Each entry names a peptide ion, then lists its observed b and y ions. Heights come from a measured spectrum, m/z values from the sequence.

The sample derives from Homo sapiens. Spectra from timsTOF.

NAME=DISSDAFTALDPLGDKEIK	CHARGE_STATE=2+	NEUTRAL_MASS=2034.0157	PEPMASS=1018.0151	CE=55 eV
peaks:
- (316.150; 41) b3
- (389.239; 35) y3
- (517.334; 58) y4
- (589.246; 76) b6
- (689.383; 55) y6
- (736.315; 37) b7
- (802.467; 20) y7
- (837.362; 76) b8
- (899.520; 71) y8
- (908.400; 55) b9
- (1014.547; 100) y9
- (1021.484; 51) b10
- (1127.631; 48) y10
- (1198.668; 9) y11

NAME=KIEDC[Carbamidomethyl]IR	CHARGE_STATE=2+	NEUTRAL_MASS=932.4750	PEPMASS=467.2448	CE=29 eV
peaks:
- (242.186; 13) b2
- (288.203; 16) y2
- (371.229; 20) b3
- (448.234; 39) y3
- (486.256; 20) b4
- (563.261; 44) y4
- (646.286; 11) b5
- (692.303; 74) y5
- (759.371; 14) b6
- (805.387; 100) y6

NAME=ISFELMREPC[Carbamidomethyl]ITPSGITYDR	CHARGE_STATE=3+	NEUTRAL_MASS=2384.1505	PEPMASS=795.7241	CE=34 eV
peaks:
- (454.727; 34) y8^2
- (477.234; 30) b4
- (505.251; 69) y9^2
- (554.257; 58) y4
- (590.318; 41) b5
- (632.297; 51) b10^2
- (688.839; 54) b11^2
- (690.335; 70) y12^2
- (724.362; 23) y6
- (811.394; 53) y7
- (832.907; 39) y14^2
- (908.447; 100) y8
- (954.969; 44) y16^2
- (1006.503; 52) b8
- (1009.495; 62) y9
- (1048.513; 41) b18^2
- (1093.024; 34) y18^2
- (1136.541; 44) y19^2
- (1376.670; 31) b11

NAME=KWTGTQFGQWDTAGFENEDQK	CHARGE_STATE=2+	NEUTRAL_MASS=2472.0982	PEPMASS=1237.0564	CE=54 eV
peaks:
- (315.182; 31) b2
- (416.229; 100) b3
- (633.284; 15) y5
- (849.425; 28) b7
- (909.395; 38) y7
- (1034.505; 52) b9
- (1138.501; 20) y10
- (1253.528; 12) y11

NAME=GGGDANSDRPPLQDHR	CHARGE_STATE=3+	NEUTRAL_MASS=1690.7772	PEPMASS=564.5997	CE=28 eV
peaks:
- (287.099; 69) b4
- (312.178; 51) y2
- (358.136; 30) b5
- (383.204; 33) y6^2
- (427.205; 35) y3
- (509.781; 68) y8^2
- (555.263; 18) y4
- (567.294; 37) y9^2
- (610.810; 40) y10^2
- (667.832; 100) y11^2
- (668.347; 58) y5
- (703.350; 62) y12^2
- (760.864; 57) y13^2
- (765.400; 28) y6
- (789.374; 50) y14^2
- (862.453; 63) y7

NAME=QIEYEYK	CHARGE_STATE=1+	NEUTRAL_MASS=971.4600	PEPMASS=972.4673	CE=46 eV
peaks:
- (310.176; 100) y2
- (371.193; 100) b3
- (439.219; 65) y3
- (534.256; 50) b4
- (602.282; 66) y4
- (663.298; 75) b5
- (731.325; 61) y5

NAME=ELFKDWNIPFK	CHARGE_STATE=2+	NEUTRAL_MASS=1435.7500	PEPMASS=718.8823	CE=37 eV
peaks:
- (294.181; 28) y2
- (391.234; 100) y3
- (504.318; 33) y4
- (518.297; 26) b4
- (618.361; 12) y5
- (633.324; 21) b5
- (804.440; 32) y6
- (819.404; 19) b6
- (919.467; 37) y7
- (933.446; 26) b7
- (1046.531; 4) b8
- (1047.562; 16) y8
- (1194.631; 4) y9

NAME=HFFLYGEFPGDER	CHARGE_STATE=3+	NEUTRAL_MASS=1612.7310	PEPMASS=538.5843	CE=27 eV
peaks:
- (304.162; 58) y2
- (476.210; 73) y4
- (545.287; 73) b4
- (573.263; 45) y5
- (894.414; 100) b7
- (1041.483; 49) b8

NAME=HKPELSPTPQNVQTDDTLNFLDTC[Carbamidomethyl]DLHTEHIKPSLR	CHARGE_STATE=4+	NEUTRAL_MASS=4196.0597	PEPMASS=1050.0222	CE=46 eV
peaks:
- (266.161; 71) b2
- (472.288; 36) y4
- (615.317; 53) b11^2
- (692.373; 31) b6
- (728.881; 39) b13^2
- (779.405; 32) b14^2
- (944.955; 48) b17^2
- (1041.526; 100) y17^2
- (1098.547; 29) y18^2
- (1320.640; 27) y22^2

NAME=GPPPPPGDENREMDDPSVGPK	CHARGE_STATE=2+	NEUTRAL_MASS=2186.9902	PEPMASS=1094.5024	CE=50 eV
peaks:
- (301.187; 59) y3
- (584.340; 100) y6
- (945.435; 8) y9
- (1489.638; 38) b14
- (1604.665; 63) b15

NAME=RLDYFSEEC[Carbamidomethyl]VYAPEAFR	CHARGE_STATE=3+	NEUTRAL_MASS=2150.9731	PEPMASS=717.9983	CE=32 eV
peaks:
- (310.164; 12) y5^2
- (522.267; 63) y4
- (600.753; 35) b9^2
- (619.320; 78) y5
- (685.806; 100) y11^2
- (690.357; 54) y6
- (695.351; 29) b5
- (731.819; 57) b11^2
- (782.383; 43) b6
- (853.420; 49) y7
- (911.426; 33) b7
- (952.489; 19) y8
- (1040.468; 6) b8
- (1112.519; 32) y9
- (1200.499; 28) b9
- (1299.567; 50) b10